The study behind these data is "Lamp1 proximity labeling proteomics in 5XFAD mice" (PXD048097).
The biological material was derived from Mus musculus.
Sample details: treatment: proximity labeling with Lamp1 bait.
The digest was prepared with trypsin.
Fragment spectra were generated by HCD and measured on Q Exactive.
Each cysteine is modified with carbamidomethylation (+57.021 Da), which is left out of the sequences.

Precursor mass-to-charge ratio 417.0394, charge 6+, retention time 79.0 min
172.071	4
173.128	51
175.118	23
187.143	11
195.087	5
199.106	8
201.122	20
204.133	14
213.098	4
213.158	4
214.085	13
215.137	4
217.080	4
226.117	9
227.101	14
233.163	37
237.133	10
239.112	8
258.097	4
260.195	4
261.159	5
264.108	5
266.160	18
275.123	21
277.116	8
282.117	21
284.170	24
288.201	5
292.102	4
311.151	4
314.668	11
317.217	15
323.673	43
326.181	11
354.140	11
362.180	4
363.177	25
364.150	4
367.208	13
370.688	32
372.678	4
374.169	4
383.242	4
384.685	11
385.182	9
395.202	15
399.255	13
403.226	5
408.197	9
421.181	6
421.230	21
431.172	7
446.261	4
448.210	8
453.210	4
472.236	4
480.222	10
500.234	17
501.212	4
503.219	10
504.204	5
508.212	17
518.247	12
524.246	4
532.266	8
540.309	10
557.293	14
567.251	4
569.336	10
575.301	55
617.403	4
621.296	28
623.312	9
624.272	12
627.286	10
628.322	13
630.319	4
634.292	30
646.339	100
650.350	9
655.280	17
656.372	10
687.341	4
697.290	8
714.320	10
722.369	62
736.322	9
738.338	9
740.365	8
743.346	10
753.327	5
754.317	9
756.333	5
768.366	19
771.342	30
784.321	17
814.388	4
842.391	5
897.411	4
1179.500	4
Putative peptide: LSGHPEFEAGNVHTDFIPQHHK
ID confidence: 0.90
Modifications: none
Precursor mass error: -0.3 ppm
Intensity explained: 38%
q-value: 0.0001
From protein: Methylcrotonoyl-CoA carboxylase subunit alpha, mitochondrial (Mccc1, Q99MR8)
Location: 469-490
Species: Mus musculus
Observed mass: 2496.193 Da
Order not shown by the fragments: L1-S2, G3-H4, P5-E6, A9-V12, H13-I17, P18-Q19, H21-K22
What each peak is: 284.170 -> y2; 421.230 -> y3; 646.339 -> y5; 323.673 -> y5(2+); 630.319 -> y10(2+); 201.122 -> b2; 395.202 -> b4; 621.296 -> b6; 311.151 -> b6(2+); 768.366 -> b7; 384.685 -> b7(2+); 897.411 -> b8; 266.160 -> y2-H2O; 532.266 -> y4-NH3; 173.128 -> a2; 367.208 -> a4; 740.365 -> a7; 264.108 -> internal SGH-H2O; 282.117 -> internal SGH; 354.140 -> internal HTD; 363.177 -> internal PQH; 364.150 -> internal TDF; 374.169 -> internal PEF; 408.197 -> internal GNVH; 421.181 -> internal GHPE; 453.210 -> internal VHTD; 500.234 -> internal PQHH